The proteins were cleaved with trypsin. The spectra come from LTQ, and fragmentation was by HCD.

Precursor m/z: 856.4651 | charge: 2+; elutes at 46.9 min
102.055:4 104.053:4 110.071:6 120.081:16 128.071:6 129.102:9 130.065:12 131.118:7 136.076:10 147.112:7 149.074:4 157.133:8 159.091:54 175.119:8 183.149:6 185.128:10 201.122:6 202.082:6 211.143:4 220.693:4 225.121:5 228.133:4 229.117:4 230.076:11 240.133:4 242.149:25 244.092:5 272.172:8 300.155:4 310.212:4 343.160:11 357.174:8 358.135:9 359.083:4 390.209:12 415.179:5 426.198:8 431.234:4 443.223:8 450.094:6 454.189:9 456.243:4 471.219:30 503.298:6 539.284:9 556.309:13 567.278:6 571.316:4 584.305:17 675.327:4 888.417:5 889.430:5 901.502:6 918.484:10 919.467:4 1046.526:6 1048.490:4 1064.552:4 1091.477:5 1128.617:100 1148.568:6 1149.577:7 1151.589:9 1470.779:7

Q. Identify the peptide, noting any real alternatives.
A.
1) IQDNIPIC[Carbamidomethyl]AAIISQR (99%)

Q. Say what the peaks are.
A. 175.119 = y1, 390.209 = y3, 503.298 = y4, 918.484 = y8, 1128.617 = y10, 1470.779 = y13, 242.149 = b2, 357.174 = b3, 471.219 = b4, 584.305 = b5, 225.121 = b2-NH3, 454.189 = b4-NH3, 567.278 = b5-NH3, 443.223 = a4, 556.309 = a5, 183.149 = int(IP-CO), 201.122 = int(IS), 202.082 = int(DN-CO), 211.143 = int(IP), 228.133 = int(NI), 230.076 = int(DN), 244.092 = int(QD), 343.160 = int(DNI), 358.135 = int(QDN)
Probable co-eluting peptide: LADDFSYADIQVEVK, charge 2, m/z 856.92; its peaks: 147.112 = y1, 185.128 = b2, 300.155 = b3, 415.179 = b4, 901.502 = y8, 1151.589 = y10